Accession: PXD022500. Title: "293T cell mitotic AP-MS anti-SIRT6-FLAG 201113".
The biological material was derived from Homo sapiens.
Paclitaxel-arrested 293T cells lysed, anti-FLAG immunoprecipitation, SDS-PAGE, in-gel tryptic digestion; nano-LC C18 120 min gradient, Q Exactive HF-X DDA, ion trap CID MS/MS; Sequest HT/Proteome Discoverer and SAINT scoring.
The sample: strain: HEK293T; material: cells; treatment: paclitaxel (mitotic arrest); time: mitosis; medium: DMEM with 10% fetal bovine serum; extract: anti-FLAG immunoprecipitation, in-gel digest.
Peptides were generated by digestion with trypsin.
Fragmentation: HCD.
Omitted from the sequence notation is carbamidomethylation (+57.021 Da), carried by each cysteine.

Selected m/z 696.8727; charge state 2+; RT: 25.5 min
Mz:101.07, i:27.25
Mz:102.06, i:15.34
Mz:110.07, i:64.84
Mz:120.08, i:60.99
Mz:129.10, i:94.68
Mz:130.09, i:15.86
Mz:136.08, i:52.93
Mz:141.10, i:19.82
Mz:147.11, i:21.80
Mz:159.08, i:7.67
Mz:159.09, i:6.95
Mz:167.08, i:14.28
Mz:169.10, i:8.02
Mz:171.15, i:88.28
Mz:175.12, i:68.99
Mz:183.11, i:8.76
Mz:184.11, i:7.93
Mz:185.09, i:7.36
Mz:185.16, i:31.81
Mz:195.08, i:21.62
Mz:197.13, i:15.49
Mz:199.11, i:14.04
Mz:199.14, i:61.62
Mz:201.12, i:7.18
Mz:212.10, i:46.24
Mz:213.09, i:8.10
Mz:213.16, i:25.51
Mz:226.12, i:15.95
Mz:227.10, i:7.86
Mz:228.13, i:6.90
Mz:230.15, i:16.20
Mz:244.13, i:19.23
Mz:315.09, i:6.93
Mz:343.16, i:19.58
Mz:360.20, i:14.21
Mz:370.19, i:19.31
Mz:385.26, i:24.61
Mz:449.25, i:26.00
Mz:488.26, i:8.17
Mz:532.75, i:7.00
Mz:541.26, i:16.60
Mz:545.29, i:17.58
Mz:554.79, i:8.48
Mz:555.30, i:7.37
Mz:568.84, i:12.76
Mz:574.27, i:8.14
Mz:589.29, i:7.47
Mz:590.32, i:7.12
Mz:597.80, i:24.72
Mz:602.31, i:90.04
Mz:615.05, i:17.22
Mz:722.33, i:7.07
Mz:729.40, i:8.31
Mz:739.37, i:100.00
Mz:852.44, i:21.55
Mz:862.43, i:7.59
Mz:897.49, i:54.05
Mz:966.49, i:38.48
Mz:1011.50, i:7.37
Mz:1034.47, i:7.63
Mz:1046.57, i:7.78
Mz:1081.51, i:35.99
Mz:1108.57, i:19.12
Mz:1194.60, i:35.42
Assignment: VVLDNIHGCPLR
Match probability: 99%
Alternatives: n/a
Formula: C60H101N19O17S; Calculated monoisotopic mass: 1391.7344 Da; Matched intensity: 50%; Bond coverage: 8 of 11; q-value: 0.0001; Protein: FAST kinase domain-containing protein 2, mitochondrial (FASTKD2, Q9NYY8); Protein positions: 369-380; Protein's organism: Homo sapiens; Observed mass: 1391.731 Da
Identified fragments:
Mz:101.07, i:27.25, label:none
Mz:102.06, i:15.34, label:none
Mz:110.07, i:64.84, label:imm H
Mz:120.08, i:60.99, label:none
Mz:129.10, i:94.68, label:none
Mz:130.09, i:15.86, label:none
Mz:136.08, i:52.93, label:none
Mz:141.10, i:19.82, label:none
Mz:147.11, i:21.80, label:none
Mz:159.08, i:7.67, label:none
Mz:159.09, i:6.95, label:none
Mz:167.08, i:14.28, label:none
Mz:169.10, i:8.02, label:none
Mz:171.15, i:88.28, label:a(2)
Mz:175.12, i:68.99, label:y(1)
Mz:183.11, i:8.76, label:none
Mz:184.11, i:7.93, label:none
Mz:185.09, i:7.36, label:none
Mz:185.16, i:31.81, label:VL-CO internal
Mz:195.08, i:21.62, label:none
Mz:197.13, i:15.49, label:none
Mz:199.11, i:14.04, label:none
Mz:199.14, i:61.62, label:b(2)
Mz:201.12, i:7.18, label:none
Mz:212.10, i:46.24, label:none
Mz:213.09, i:8.10, label:none
Mz:213.16, i:25.51, label:VL internal
Mz:226.12, i:15.95, label:none
Mz:227.10, i:7.86, label:none
Mz:228.13, i:6.90, label:NI internal
Mz:230.15, i:16.20, label:none
Mz:244.13, i:19.23, label:none
Mz:315.09, i:6.93, label:none
Mz:343.16, i:19.58, label:LDN internal
Mz:360.20, i:14.21, label:none
Mz:370.19, i:19.31, label:y(6)^2
Mz:385.26, i:24.61, label:y(3)
Mz:449.25, i:26.00, label:none
Mz:488.26, i:8.17, label:none
Mz:532.75, i:7.00, label:y(9)-NH3^2
Mz:541.26, i:16.60, label:y(9)^2
Mz:545.29, i:17.58, label:y(4)
Mz:554.79, i:8.48, label:none
Mz:555.30, i:7.37, label:none
Mz:568.84, i:12.76, label:none
Mz:574.27, i:8.14, label:none
Mz:589.29, i:7.47, label:y(10)-NH3^2
Mz:590.32, i:7.12, label:none
Mz:597.80, i:24.72, label:y(10)^2
Mz:602.31, i:90.04, label:y(5)
Mz:615.05, i:17.22, label:none
Mz:722.33, i:7.07, label:y(6)-NH3
Mz:729.40, i:8.31, label:none
Mz:739.37, i:100.00, label:y(6)
Mz:852.44, i:21.55, label:none
Mz:862.43, i:7.59, label:none
Mz:897.49, i:54.05, label:none
Mz:966.49, i:38.48, label:y(8)
Mz:1011.50, i:7.37, label:none
Mz:1034.47, i:7.63, label:none
Mz:1046.57, i:7.78, label:none
Mz:1081.51, i:35.99, label:y(9)
Mz:1108.57, i:19.12, label:none
Mz:1194.60, i:35.42, label:y(10)